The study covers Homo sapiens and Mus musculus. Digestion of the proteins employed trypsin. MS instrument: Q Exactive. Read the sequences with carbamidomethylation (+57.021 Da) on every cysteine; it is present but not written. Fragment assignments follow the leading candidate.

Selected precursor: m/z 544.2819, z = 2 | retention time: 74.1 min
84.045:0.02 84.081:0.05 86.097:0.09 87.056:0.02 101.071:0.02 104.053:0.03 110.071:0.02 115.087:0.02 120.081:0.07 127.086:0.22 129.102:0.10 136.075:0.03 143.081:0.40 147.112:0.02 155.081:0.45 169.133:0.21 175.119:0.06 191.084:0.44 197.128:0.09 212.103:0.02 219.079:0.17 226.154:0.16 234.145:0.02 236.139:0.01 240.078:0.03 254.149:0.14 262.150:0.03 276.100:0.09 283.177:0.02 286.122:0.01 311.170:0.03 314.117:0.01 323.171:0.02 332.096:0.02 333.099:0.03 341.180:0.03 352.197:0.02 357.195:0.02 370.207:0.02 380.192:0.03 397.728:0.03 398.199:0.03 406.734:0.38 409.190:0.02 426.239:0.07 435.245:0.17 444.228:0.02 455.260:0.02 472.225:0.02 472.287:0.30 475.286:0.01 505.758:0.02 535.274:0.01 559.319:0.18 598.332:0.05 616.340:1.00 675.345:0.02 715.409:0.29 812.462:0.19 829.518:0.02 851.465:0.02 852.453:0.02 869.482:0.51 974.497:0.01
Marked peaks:
mz,ion
84.045,Imm-E-H2O
84.081,Imm-K-NH3
104.053,Imm-M
155.081,b(2)-CH4SO
169.133,internal PV-CO
175.119,y(1)
191.084,a(2)
197.128,internal PV
212.103,b(3)-CH4SO
219.079,b(2)
254.149,internal GPV
276.100,b(3)
397.728,y(7)-H2O++
406.734,y(7)++
426.239,y(8)-H2O++
435.245,y(8)++
444.228,a(5)
472.225,b(5)
535.274,parent-H2O++
598.332,y(5)-H2O
616.340,y(5)
715.409,y(6)
812.462,y(7)
851.465,y(8)-H2O
852.453,y(8)-NH3
869.482,y(8)
Plausible peptides:
* AM(ox)GPVKESPR: fair, 75%
Measured neutral mass: 1086.549 Da